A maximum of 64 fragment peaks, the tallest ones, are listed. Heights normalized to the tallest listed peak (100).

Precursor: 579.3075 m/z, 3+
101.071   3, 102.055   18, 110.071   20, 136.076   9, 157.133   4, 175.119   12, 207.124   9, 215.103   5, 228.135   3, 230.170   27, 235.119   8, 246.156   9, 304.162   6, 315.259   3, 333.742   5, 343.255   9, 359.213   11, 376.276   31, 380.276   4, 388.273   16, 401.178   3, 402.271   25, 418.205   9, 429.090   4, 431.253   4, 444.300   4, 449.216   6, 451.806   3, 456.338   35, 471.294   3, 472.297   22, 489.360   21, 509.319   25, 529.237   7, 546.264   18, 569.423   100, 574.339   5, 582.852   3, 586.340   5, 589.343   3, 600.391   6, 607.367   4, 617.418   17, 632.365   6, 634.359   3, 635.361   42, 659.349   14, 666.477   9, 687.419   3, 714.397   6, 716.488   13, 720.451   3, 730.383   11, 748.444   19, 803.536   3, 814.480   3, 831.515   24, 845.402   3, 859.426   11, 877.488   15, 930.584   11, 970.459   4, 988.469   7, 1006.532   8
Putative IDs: {"[+229.1629]-ELYLEEALQNER": "99%"}
Modifications: a TMT 6/10/11-plex tag on the N-terminus; Chemical formula: C73[13C]4H123N18[15N]O26; Mass error: +0.9 ppm; Backbone bonds with an ion: 11 of 11; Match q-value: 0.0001; Protein match: Ethylmalonyl-CoA decarboxylase (Echdc1, Q6AYG5); Position in protein: 264-275; Taxon: Rattus norvegicus; Observed mass: 1734.901 Da; Order not fixed by the main ion series: none
Labelled peaks: 101.071 (Q immonium); 102.055 (E immonium); 136.076 (Y immonium); 175.119 (y1); 230.170 (cleaved tag); 304.162 (y2); 359.213 (b1); 401.178 (y3-NH3); 418.205 (y3); 444.300 (a2); 472.297 (b2); 529.237 (y4-NH3); 546.264 (y4); 607.367 (a3); 635.361 (b3); 659.349 (y5); 720.451 (a4); 730.383 (y6); 748.444 (b4); 859.426 (y7); 877.488 (b5); 970.459 (y8-H2O); 988.469 (y8); 1006.532 (b6)

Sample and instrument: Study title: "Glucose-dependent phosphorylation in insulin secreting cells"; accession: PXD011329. The origin of the sample is Rattus norvegicus. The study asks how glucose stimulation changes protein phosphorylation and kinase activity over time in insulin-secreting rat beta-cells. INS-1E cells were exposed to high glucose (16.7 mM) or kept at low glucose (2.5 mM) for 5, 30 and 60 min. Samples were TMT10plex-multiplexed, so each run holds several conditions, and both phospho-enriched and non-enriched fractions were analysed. Sample conditions: strain: INS-1E; material: cell lysate; medium: Krebs-Ringer bicarbonate HEPES buffer; multiplexed conditions: high glucose 16.7 mM and low glucose 2.5 mM at 5, 30 and 60 min. The proteins underwent trypsin digestion. These spectra were measured on LTQ Orbitrap Elite.